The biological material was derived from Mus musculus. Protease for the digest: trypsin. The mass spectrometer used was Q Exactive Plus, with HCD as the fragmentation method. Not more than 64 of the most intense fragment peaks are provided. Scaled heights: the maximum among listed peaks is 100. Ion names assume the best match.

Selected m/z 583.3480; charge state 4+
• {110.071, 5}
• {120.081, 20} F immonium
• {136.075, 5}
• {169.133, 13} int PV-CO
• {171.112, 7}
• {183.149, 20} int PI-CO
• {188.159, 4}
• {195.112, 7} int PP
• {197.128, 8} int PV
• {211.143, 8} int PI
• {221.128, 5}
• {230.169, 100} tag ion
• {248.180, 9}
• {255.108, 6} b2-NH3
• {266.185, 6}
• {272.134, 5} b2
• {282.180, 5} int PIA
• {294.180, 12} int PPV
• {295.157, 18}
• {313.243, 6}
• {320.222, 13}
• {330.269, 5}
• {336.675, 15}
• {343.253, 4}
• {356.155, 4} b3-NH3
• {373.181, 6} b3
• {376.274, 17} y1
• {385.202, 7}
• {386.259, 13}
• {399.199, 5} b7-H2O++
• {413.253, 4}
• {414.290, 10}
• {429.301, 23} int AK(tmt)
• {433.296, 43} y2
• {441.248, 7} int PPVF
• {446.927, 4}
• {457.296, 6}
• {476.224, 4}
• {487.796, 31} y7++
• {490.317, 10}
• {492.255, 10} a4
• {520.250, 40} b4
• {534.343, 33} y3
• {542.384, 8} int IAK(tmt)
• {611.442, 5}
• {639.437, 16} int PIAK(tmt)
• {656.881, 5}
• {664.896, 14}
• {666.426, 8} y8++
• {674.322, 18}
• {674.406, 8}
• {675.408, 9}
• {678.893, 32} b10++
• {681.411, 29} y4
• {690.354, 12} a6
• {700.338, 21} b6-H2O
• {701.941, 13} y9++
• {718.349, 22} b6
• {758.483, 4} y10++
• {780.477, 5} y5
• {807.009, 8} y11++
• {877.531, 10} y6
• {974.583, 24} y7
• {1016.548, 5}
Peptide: DRTFPTPIAK(tmt)PPVFTGK(tmt) (99%)
PTMs: a TMT 6/10/11-plex tag on K10 and a TMT 6/10/11-plex tag on K17
Calculated mass: 2329.3564 Da
Intensity explained: 74%
Bond coverage: 14 of 16
Neutral mass: 2329.363 Da